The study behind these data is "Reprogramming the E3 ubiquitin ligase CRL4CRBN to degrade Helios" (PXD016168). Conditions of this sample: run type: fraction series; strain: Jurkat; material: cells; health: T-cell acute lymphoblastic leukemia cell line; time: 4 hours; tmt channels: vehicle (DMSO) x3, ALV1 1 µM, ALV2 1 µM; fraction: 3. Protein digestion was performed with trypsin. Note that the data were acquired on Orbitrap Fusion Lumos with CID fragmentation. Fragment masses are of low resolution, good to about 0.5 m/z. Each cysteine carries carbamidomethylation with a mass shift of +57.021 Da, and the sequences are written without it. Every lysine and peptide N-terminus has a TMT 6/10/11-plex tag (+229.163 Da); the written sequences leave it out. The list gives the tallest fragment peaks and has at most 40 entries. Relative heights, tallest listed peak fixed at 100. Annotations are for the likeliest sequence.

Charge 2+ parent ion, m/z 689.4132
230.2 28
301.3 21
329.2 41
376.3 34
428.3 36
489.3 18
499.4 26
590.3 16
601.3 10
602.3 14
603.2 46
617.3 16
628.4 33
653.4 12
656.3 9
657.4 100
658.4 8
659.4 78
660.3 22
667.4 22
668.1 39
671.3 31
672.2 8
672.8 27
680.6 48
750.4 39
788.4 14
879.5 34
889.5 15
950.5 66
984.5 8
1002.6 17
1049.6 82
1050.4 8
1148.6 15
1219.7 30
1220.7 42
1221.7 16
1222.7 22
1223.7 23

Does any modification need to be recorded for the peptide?
Negative.

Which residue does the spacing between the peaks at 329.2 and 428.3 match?
Measured gap 99.1 versus residue mass 99.1: a match to valine (V).

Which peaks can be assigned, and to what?
y1 +K (376.3), y2 +L (489.3), y3 +T (590.3), y4 +C (750.4), y5 +E (879.5), y6 +A (950.5), y7 +V (1049.6), b1 +V (329.2), b2 +V (428.3), b3 +A (499.4), b4 +E (628.4), b5 +C (788.4), b6 +T (889.5), b7 +L (1002.6), b7-H2O (984.5), a1 (301.3), p-H2O 2+ (680.6), y7 isotope (1050.4)

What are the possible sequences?
VVAECTLK
Conf.: near certain, 99%
Alternatives: nothing close

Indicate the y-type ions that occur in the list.
y1, y2, y3, y4, y5, y6 and y7.